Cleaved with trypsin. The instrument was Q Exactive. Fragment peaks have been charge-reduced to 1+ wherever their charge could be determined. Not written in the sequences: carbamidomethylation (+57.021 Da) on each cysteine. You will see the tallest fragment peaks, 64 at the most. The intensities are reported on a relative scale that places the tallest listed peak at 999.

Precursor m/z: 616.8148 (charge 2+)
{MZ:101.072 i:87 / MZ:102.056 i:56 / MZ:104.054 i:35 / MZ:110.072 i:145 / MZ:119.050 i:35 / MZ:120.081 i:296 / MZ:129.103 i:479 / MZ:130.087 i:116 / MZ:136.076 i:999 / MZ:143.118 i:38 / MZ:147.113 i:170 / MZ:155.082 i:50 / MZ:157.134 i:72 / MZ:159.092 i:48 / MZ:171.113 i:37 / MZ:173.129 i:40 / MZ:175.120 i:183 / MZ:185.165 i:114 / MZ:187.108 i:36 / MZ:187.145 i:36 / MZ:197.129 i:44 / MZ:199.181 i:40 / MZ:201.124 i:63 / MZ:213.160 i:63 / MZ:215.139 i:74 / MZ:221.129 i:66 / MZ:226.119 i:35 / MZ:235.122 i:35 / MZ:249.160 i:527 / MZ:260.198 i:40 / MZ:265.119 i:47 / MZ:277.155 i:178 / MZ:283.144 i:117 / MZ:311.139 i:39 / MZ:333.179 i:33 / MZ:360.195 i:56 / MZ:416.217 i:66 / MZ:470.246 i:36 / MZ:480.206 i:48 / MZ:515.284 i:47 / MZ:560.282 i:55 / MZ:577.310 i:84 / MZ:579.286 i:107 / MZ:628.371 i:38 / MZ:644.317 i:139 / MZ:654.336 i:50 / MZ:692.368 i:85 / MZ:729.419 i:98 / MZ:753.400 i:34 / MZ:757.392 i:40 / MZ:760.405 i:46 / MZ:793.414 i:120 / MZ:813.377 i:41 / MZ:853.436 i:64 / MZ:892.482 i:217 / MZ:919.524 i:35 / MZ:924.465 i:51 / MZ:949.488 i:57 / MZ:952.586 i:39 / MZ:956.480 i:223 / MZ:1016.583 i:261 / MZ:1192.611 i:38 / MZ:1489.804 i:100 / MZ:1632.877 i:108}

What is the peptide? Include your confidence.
{"YLYTLVM(ox)ADK": "99%"}

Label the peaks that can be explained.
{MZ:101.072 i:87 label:none / MZ:102.056 i:56 label:none / MZ:104.054 i:35 label:immonium M / MZ:110.072 i:145 label:none / MZ:119.050 i:35 label:none / MZ:120.081 i:296 label:none / MZ:129.103 i:479 label:y_1-H2O / MZ:130.087 i:116 label:y_1-NH3 / MZ:136.076 i:999 label:immonium Y / MZ:143.118 i:38 label:none / MZ:147.113 i:170 label:y_1 / MZ:155.082 i:50 label:none / MZ:157.134 i:72 label:none / MZ:159.092 i:48 label:none / MZ:171.113 i:37 label:none / MZ:173.129 i:40 label:none / MZ:175.120 i:183 label:none / MZ:185.165 i:114 label:none / MZ:187.108 i:36 label:none / MZ:187.145 i:36 label:none / MZ:197.129 i:44 label:none / MZ:199.181 i:40 label:none / MZ:201.124 i:63 label:none / MZ:213.160 i:63 label:none / MZ:215.139 i:74 label:none / MZ:221.129 i:66 label:none / MZ:226.119 i:35 label:none / MZ:235.122 i:35 label:none / MZ:249.160 i:527 label:a_2 / MZ:260.198 i:40 label:none / MZ:265.119 i:47 label:none / MZ:277.155 i:178 label:b_2 / MZ:283.144 i:117 label:none / MZ:311.139 i:39 label:none / MZ:333.179 i:33 label:y_3 / MZ:360.195 i:56 label:internal LVM(ox) / MZ:416.217 i:66 label:y_4-CH4SO / MZ:470.246 i:36 label:none / MZ:480.206 i:48 label:none / MZ:515.284 i:47 label:y_5-CH4SO / MZ:560.282 i:55 label:none / MZ:577.310 i:84 label:none / MZ:579.286 i:107 label:y_5 / MZ:628.371 i:38 label:y_6-CH4SO / MZ:644.317 i:139 label:none / MZ:654.336 i:50 label:none / MZ:692.368 i:85 label:y_6 / MZ:729.419 i:98 label:y_7-CH4SO / MZ:753.400 i:34 label:none / MZ:757.392 i:40 label:none / MZ:760.405 i:46 label:none / MZ:793.414 i:120 label:y_7 / MZ:813.377 i:41 label:none / MZ:853.436 i:64 label:none / MZ:892.482 i:217 label:y_8-CH4SO / MZ:919.524 i:35 label:none / MZ:924.465 i:51 label:none / MZ:949.488 i:57 label:none / MZ:952.586 i:39 label:none / MZ:956.480 i:223 label:y_8 / MZ:1016.583 i:261 label:none / MZ:1192.611 i:38 label:none / MZ:1489.804 i:100 label:none / MZ:1632.877 i:108 label:none}

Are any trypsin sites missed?
Count: 0.